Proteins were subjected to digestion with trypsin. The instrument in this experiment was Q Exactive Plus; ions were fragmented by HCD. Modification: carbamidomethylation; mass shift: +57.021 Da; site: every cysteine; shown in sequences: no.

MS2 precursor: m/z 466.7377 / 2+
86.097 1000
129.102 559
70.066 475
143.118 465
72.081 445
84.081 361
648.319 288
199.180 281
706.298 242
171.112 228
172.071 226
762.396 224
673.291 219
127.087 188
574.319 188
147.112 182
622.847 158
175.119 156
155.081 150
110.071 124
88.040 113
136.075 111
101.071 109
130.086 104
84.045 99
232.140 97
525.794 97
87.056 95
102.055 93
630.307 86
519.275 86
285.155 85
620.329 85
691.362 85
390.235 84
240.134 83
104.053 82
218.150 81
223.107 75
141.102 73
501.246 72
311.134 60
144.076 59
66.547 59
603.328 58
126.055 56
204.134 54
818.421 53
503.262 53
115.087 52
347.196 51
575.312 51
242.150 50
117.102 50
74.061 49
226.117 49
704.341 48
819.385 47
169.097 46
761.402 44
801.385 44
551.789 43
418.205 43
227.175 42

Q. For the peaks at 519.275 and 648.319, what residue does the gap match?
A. It works out to 129.044, which fits glutamate (E) (residue mass 129.043).

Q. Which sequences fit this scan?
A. NGIEETAAK [0.99]

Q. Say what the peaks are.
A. 74.061 [imm T], 84.045 [imm E-H2O], 84.081 [imm K-NH3], 86.097 [imm L/I], 87.056 [a1+], 102.055 [imm E], 129.102 [y1-H2O+], 130.086 [y1-NH3+], 144.076 [a2+], 147.112 [y1+], 172.071 [b2+], 218.150 [y2+], 285.155 [b3+], 390.235 [y4+], 519.275 [y5+], 630.307 [y6-H2O+], 648.319 [y6+], 761.402 [y7+], 818.421 [y8+]